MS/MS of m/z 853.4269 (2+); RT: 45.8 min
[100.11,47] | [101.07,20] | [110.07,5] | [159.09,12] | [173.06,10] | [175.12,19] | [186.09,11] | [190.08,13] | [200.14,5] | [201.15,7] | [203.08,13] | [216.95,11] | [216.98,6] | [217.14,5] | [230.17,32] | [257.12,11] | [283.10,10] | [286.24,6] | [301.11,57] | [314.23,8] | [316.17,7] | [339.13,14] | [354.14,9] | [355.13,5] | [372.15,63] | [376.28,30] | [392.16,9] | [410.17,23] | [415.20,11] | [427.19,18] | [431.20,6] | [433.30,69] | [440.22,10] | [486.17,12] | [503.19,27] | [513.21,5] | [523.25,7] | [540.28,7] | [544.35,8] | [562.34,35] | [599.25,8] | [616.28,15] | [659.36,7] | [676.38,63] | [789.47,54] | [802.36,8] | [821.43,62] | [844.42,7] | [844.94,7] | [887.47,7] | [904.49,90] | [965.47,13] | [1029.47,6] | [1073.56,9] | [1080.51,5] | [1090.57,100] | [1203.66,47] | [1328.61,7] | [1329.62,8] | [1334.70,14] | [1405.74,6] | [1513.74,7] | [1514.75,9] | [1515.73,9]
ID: DGQAMLWDLNEGK[+229.1629] (very strong, 99%)
Chemical formula: C71[13C]4H117N18[15N]O24S | Mass error: +2.8 ppm | Intensity explained: 69% | Cleavages seen: 11 of 12 | Neutral mass: 1704.839 Da
Fragment assignments:
101.07 immonium Q
159.09 immonium W
173.06 b_2
186.09 internal GQ
203.08 internal AM
230.17 tag ion
257.12 internal GQA
283.10 b_3-H2O
301.11 b_3
316.17 internal AML
354.14 b_4-H2O
355.13 b_4-NH3
372.15 b_4
376.28 y_1
415.20 internal LWD
433.30 y_2
486.17 b_5-NH3
503.19 b_5
562.34 y_3
599.25 b_6-NH3
616.28 b_6
659.36 y_4-NH3
676.38 y_4
789.47 y_5
802.36 b_7
844.42 p-H2O++
887.47 y_6-NH3
904.49 y_6
1090.57 y_7
1203.66 y_8
1334.70 y_9
1405.74 y_10

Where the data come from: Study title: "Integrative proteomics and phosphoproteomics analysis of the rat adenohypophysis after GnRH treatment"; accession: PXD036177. Sampled organism(s): Rattus norvegicus. Conditions of this sample: material: adenohypophysis; multiplexed conditions: negative control and GnRH (gonadorelin) treated. The peptides result from digestion with trypsin. Recorded with HCD fragmentation (instrument: Q Exactive HF).